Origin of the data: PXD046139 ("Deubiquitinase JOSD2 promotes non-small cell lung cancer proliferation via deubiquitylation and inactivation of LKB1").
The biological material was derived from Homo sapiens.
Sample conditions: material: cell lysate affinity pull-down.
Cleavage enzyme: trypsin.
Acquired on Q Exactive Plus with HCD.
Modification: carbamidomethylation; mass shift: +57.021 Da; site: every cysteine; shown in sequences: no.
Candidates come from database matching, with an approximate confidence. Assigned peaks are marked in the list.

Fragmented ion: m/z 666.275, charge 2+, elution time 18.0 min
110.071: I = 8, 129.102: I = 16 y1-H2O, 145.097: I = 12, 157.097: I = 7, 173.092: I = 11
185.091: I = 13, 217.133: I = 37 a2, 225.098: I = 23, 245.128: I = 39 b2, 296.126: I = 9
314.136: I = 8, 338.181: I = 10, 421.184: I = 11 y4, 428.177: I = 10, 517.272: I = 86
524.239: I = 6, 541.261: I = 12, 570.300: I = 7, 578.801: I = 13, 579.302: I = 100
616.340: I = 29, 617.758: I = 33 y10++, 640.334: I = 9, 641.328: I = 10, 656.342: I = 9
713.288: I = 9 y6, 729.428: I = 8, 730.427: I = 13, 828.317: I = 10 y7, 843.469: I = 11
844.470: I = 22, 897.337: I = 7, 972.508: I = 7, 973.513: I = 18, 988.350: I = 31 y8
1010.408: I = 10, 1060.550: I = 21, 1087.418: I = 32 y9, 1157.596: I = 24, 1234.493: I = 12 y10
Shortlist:
1) PFVCDYEGCGK | 99%
Modified residues: only the fixed ones
Molecular formula: C57H82N14O19S2
Explained intensity: 30%
Protein: Transcription factor IIIA (GTF3A, Q92664)
Organism: Homo sapiens
Precursor neutral mass: 1330.535 Da